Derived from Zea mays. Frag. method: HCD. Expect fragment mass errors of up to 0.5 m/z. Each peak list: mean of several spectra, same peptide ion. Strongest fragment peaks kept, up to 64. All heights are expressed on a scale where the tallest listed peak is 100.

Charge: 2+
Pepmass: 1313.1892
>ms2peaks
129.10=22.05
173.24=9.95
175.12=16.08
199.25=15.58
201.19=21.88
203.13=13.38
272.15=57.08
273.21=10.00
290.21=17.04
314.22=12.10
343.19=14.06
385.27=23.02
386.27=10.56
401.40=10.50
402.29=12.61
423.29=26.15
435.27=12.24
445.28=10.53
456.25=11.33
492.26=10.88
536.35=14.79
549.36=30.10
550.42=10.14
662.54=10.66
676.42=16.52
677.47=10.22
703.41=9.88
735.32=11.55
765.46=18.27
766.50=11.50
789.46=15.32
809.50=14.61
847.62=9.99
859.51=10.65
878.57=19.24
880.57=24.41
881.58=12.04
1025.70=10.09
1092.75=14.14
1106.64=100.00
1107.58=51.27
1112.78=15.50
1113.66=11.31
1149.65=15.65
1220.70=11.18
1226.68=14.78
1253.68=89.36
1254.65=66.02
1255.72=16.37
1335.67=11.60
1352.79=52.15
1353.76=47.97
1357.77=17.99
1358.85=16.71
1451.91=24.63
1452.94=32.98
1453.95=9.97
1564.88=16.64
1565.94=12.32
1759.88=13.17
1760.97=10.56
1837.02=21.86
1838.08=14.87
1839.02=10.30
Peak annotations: 175.12: y1, 199.25: a2, 272.15: y2, 435.27: y3, 492.26: y4, 549.36: y5, 550.42: y5 13C, 662.54: y6, 789.46: b8, 809.50: y7, 880.57: y8, 881.58: y8 13C, 1106.64: y10, 1107.58: y10 13C, 1253.68: y11, 1254.65: y11 13C, 1335.67: y12-17, 1352.79: y12, 1353.76: y12 13C, 1451.91: y13, 1564.88: y14, 1565.94: y14 13C, 1837.02: y17, 1838.08: y17 13C
Top candidate: LIAEAAGYGSQLVVFPEAFIGGYPR, probability 99%
Mods: none
Chemical formula: C124H185N29O34
Theoretical neutral mass: 2624.3639 Da
Share of listed intensity explained: 56%
Residues the ladder does not order: L1-Y8, G9-Q11, P16-E17